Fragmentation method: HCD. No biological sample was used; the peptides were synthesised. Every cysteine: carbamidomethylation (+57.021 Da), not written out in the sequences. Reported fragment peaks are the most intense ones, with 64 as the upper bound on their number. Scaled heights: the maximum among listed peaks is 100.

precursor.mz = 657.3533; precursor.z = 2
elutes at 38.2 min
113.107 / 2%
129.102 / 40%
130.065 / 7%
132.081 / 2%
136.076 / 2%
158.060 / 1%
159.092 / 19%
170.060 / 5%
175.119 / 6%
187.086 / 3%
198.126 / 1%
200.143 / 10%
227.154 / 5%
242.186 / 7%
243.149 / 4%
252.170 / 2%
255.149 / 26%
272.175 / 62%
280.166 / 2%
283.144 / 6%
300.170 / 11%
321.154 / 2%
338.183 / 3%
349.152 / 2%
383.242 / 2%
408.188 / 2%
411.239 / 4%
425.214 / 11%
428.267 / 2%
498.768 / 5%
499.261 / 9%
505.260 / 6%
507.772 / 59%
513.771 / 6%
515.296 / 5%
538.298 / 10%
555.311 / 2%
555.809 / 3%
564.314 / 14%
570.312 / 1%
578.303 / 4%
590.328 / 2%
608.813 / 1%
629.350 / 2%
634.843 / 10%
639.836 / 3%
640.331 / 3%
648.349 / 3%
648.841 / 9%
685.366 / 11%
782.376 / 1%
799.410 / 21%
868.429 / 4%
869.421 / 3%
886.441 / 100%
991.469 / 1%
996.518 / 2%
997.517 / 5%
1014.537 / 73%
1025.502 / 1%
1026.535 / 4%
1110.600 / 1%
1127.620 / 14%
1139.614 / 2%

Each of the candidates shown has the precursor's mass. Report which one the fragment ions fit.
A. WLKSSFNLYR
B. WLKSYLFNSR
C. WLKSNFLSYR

Answer: C

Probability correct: 99%
Explained peaks:
886.441: y7
1014.537: y8
272.175: a2
507.772: y8^2
799.410: y6
159.092: Imm-W
1127.620: y9
564.314: y9^2
685.366: y5
425.214: y3
300.170: b2
538.298: y4
648.841: p-NH3^2
499.261: y8-NH3^2
242.186: int(LK)
175.119: y1
997.517: y8-NH3
498.768: y8-H2O^2
515.296: b4
411.239: b3-NH3
868.429: y7-H2O
869.421: y7-NH3
648.349: p-H2O^2
338.183: y2
996.518: y8-H2O
349.152: int(SNF)
408.188: y3-NH3
321.154: y2-NH3
136.076: Imm-Y
428.267: b3
555.311: y9-H2O^2
1110.600: y9-NH3
782.376: y6-NH3